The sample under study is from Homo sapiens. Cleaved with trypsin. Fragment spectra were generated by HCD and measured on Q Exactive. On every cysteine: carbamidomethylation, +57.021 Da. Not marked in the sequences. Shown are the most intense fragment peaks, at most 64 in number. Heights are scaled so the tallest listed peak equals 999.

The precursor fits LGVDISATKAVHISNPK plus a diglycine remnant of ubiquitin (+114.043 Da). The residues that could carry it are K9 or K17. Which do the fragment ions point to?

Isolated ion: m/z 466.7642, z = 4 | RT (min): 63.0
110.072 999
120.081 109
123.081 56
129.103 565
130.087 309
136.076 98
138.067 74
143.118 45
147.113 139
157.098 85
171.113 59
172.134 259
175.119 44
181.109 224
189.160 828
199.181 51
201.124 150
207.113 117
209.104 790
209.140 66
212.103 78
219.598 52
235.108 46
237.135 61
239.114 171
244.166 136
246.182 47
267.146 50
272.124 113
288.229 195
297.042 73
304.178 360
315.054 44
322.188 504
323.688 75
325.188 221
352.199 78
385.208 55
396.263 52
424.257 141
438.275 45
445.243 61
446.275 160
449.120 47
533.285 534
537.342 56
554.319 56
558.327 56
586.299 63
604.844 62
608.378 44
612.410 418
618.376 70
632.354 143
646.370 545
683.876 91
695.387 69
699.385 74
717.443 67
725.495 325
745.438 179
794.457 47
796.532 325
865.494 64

The residue carrying it is K9: LGVDISATK(gg)AVHISNPK. Fits K9, not K17: y1 at 147.113, y2 at 244.166 and y6 at 695.387.

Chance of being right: 99%
Matched peaks:
| m/z | ion |
|---|---|
| 110.072 | imm. H |
| 129.103 | y1-18 |
| 130.087 | y1-17 |
| 143.118 | a2 |
| 147.113 | y1 |
| 171.113 | b2 |
| 244.166 | y2 |
| 272.124 | internal GVD |
| 385.208 | b4 |
| 445.243 | y4 |
| 554.319 | y9^2 |
| 558.327 | y5 |
| 604.844 | y10^2 |
| 683.876 | y12^2 |
| 695.387 | y6 |
| 794.457 | y7 |
| 865.494 | y8 |